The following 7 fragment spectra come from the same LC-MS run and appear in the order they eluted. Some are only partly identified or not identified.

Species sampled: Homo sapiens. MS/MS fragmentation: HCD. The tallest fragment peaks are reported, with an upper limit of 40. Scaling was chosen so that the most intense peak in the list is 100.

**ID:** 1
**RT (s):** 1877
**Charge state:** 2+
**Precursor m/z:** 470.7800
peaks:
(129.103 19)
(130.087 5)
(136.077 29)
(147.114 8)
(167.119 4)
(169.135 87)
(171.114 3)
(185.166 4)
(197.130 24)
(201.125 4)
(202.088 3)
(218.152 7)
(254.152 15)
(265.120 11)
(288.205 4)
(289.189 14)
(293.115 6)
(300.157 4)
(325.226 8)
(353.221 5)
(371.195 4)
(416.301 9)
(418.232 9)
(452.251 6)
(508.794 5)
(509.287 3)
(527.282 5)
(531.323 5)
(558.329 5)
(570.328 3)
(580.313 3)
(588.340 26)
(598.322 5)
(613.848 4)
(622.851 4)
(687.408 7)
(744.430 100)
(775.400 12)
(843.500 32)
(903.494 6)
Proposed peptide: PVGVGLEAAK
Posterior probability: 0.99
Runners-up: -
Precursor error: +6.9 ppm | Species: Homo sapiens
Fragment assignments: y1-H2O at 129.103; y1-NH3 at 130.087; y1 at 147.114; a2 at 169.135; int GL at 171.114; b2 at 197.130; y2-NH3 at 201.125; y2 at 218.152; b3 at 254.152; y3 at 289.189; int GLE at 300.157; a4 at 325.226; b4 at 353.221; int GLEA at 371.195; y4 at 418.232; y6-H2O at 570.328; y6 at 588.340; y7 at 687.408; y8 at 744.430; y9 at 843.500

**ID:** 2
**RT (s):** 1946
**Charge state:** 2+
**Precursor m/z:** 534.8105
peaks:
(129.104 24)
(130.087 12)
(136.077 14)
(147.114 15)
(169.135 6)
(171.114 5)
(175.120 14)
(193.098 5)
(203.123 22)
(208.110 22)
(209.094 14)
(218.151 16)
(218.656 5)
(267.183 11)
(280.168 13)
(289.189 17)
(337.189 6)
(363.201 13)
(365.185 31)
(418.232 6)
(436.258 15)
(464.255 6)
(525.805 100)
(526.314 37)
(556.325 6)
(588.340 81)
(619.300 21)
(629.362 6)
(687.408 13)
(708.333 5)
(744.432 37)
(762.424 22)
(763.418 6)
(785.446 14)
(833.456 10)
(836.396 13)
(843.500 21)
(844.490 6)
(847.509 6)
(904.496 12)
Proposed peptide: QPVGVGLEAAK
Posterior probability: 0.99
Runners-up: -
Precursor error: +8.4 ppm | Species: Homo sapiens
Fragment assignments: y1-H2O at 129.104; y1-NH3 at 130.087; y1 at 147.114; int GL at 171.114; b2-H2O at 208.110; b2-NH3 at 209.094; y2 at 218.151; y3 at 289.189; b4-NH3 at 365.185; y4 at 418.232; b5-NH3 at 464.255; precursor-H2O++ at 525.805; y6 at 588.340; y7 at 687.408; y8 at 744.432; b8-H2O at 762.424; b9-H2O at 833.456; y9 at 843.500; b10-H2O at 904.496

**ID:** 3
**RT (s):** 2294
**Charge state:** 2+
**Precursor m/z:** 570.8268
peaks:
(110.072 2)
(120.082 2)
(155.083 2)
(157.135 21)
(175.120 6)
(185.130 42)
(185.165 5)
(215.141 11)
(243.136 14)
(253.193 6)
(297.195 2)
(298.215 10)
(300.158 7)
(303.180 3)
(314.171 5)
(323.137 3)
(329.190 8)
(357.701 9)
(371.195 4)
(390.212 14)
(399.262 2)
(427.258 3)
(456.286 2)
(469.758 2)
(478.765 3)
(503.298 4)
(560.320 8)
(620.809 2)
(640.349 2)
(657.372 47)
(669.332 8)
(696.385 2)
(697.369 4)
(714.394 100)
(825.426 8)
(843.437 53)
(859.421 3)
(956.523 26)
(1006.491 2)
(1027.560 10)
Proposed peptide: LALEGPGLSQR
Posterior probability: 0.99
Runners-up: -
Precursor error: +8.0 ppm | Species: Homo sapiens
Fragment assignments: int GP at 155.083; a2 at 157.135; y1 at 175.120; b2 at 185.130; int LE-CO at 215.141; int LE at 243.136; b3 at 298.215; int LEG at 300.158; y2 at 303.180; int ALE at 314.171; y6++ at 329.190; y7++ at 357.701; int ALEG at 371.195; y3 at 390.212; a4 at 399.262; b4 at 427.258; y9-H2O++ at 469.758; y9++ at 478.765; y4 at 503.298; y5 at 560.320; y6-NH3 at 640.349; y6 at 657.372; y7-H2O at 696.385; y7-NH3 at 697.369; y7 at 714.394; y8-H2O at 825.426; y8 at 843.437; y9 at 956.523; y10 at 1027.560

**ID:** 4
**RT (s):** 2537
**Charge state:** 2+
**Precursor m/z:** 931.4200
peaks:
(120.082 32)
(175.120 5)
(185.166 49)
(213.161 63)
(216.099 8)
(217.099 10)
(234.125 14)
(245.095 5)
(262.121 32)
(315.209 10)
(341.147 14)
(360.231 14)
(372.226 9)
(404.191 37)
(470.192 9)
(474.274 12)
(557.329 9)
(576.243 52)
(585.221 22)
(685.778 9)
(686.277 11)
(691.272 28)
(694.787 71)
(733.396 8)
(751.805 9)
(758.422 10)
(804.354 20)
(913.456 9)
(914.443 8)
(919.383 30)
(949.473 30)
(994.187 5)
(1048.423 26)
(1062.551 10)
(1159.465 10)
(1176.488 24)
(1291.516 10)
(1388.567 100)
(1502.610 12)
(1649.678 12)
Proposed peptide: LVFNPDQEDLDGDGRGD
Posterior probability: 0.99
Runners-up: -
Precursor error: +6.9 ppm | Species: Homo sapiens
Fragment assignments: Imm-F at 120.082; a2 at 185.166; b2 at 213.161; int FN-CO at 234.125; int FN at 262.121; int PDQ at 341.147; b3 at 360.231; y4 at 404.191; int PDQE at 470.192; b4 at 474.274; y6 at 576.243; int PDQED at 585.221; y13-H2O++ at 685.778; y13-NH3++ at 686.277; y7 at 691.272; y13++ at 694.787; y14++ at 751.805; y8 at 804.354; y9 at 919.383; y10 at 1048.423; y11-NH3 at 1159.465; y11 at 1176.488; y12 at 1291.516; y13 at 1388.567; y14 at 1502.610; y15 at 1649.678

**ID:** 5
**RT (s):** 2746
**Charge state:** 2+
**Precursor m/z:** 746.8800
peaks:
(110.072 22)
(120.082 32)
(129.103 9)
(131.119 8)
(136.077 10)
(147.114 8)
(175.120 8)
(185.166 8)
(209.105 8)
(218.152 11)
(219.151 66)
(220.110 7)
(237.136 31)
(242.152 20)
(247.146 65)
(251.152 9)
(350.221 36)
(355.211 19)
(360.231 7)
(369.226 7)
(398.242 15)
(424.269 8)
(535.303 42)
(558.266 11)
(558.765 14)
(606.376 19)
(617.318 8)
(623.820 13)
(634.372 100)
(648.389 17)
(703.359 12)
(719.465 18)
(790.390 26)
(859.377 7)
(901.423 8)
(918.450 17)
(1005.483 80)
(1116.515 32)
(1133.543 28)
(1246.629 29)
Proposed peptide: FVIQSQSNSFHAK
Posterior probability: 0.90
Runners-up: -
Precursor error: -1.1 ppm | Species: Homo sapiens
Fragment assignments: Imm-H at 110.072; Imm-F at 120.082; y1-H2O at 129.103; y1 at 147.114; int HA at 209.105; y2 at 218.152; a2 at 219.151; int IQ at 242.152; b2 at 247.146; y3 at 355.211; b3 at 360.231; y10-H2O++ at 558.266; y10-NH3++ at 558.765; y11++ at 623.820; y6 at 703.359; y7 at 790.390; y8-NH3 at 901.423; y8 at 918.450; y9 at 1005.483; y10-NH3 at 1116.515; y10 at 1133.543; y11 at 1246.629

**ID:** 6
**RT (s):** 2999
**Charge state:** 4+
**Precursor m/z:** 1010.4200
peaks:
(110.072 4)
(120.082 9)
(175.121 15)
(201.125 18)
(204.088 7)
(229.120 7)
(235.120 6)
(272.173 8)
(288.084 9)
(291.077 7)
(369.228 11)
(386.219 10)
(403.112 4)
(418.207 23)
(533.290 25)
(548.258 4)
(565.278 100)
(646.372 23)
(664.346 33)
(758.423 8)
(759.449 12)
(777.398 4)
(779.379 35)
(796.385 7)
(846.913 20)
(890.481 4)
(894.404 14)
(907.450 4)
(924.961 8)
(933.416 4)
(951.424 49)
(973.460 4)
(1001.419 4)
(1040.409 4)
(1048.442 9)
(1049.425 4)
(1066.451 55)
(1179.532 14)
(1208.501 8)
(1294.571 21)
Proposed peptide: DNC[Carbamidomethyl]PYVHNPAQIDTDNN[Deamidated]GEGDAC[Carbamidomethyl]SVDIDGDDVFNER
Posterior probability: 0.50
Runners-up: DN[Deamidated]C[Carbamidomethyl]PYVHNPAQIDTDNNGEGDAC[Carbamidomethyl]SVDIDGDDVFNER 0.10; DNC[Carbamidomethyl]PYVHNPAQIDTDN[Deamidated]NGEGDAC[Carbamidomethyl]SVDIDGDDVFNER 0.10; DNC[Carbamidomethyl]PYVHN[Deamidated]PAQIDTDNNGEGDAC[Carbamidomethyl]SVDIDGDDVFNER 0.10; another sequence or form 0.20
The fragments leave the site open.
Species: Homo sapiens
Fragment assignments (top candidate): Imm-H at 110.072; Imm-F at 120.082; y1 at 175.121; int ID-CO at 201.125; int ID at 229.120; int DGD at 288.084; int DGDD at 403.112; y3 at 418.207; y4 at 565.278; y5 at 664.346; y6 at 779.379; y7 at 894.404; y8-H2O at 933.416; y8 at 951.424; y9-H2O at 1048.442; y9-NH3 at 1049.425; y9 at 1066.451; y10 at 1179.532; y11 at 1294.571

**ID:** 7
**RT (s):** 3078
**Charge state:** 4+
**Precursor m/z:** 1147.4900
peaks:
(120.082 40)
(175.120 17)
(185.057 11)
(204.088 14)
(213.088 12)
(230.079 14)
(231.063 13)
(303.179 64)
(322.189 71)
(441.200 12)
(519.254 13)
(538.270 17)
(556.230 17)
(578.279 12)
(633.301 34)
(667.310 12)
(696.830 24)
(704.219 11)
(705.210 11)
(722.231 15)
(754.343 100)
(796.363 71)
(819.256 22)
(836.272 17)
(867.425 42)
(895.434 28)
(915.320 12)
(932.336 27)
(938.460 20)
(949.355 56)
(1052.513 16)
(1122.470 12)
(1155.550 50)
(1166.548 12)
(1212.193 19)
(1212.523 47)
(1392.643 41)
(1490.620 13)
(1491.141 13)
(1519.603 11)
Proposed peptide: EDLDGDGRGDIC[Carbamidomethyl]KDDFDNDN[Deamidated]IPDIDDVC[Carbamidomethyl]PENNAISETDFR
Posterior probability: 0.40
Runners-up: EDLDGDGRGDIC[Carbamidomethyl]KDDFDN[Deamidated]DNIPDIDDVC[Carbamidomethyl]PENNAISETDFR 0.40; EDLDGDGRGDIC[Carbamidomethyl]KDDFDNDNIPDIDDVC[Carbamidomethyl]PENNAISETDFR selected as M+1 0.10
Species: Homo sapiens
Fragment assignments (top candidate): Imm-F at 120.082; y1 at 175.120; int GDG at 230.079; y2 at 322.189; int DN[Deamidated]IP at 441.200; y4 at 538.270; int PDIDD at 556.230; y5 at 667.310; y12++ at 696.830; y6 at 754.343; y7 at 867.425; y8 at 938.460; y9 at 1052.513; y10 at 1166.548; y12 at 1392.643